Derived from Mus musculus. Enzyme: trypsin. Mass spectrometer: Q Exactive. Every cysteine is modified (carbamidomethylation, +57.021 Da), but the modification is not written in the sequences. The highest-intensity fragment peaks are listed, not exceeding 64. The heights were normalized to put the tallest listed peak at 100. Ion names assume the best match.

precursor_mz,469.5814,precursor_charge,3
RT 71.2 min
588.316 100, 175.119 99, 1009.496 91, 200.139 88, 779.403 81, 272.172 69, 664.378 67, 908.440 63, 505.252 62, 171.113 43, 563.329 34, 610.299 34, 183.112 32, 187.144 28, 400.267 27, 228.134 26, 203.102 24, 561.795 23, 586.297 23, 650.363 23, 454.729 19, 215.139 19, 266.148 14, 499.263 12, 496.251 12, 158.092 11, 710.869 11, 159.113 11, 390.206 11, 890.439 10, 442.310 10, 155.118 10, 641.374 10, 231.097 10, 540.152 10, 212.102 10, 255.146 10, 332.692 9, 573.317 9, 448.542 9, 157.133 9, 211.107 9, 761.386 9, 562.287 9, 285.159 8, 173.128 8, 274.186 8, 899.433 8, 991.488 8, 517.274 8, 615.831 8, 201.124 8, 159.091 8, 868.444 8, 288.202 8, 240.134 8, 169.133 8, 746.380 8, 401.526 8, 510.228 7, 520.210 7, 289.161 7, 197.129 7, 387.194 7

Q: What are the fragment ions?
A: {"y1": 175.119, "y2": 272.172, "y3": 400.267, "y4": 563.329, "y5": 664.378, "y5++": 332.692, "y6": 779.403, "y6++": 390.206, "y7": 908.440, "y7++": 454.729, "y8": 1009.496, "y8++": 505.252, "y9++": 561.795, "b2": 171.113, "b3": 285.159, "y1-NH3": 158.092, "y2-NH3": 255.146, "y7-H2O": 890.439, "y8-H2O": 991.488, "y10-NH3++": 610.299, "int LT-CO": 187.144, "int LT-H2O": 197.129, "int LN-CO": 200.139, "int TE-CO": 203.102, "int LT": 215.139, "int LN": 228.134, "int TE": 231.097}

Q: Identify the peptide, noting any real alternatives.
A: GLNLTEDTYKPR
Estimated probability: 0.99

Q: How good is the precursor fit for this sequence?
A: Calc. m/z 469.5807, error +1.6 ppm.

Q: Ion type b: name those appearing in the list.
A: b2 and b3.

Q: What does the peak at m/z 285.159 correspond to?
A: The ion b3 gives the peak at m/z 285.159; it corresponds to the first 3 residues (GLN), charge 1+.

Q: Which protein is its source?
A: Galectin-3-binding protein (Lgals3bp, Q07797), residues 396 to 407.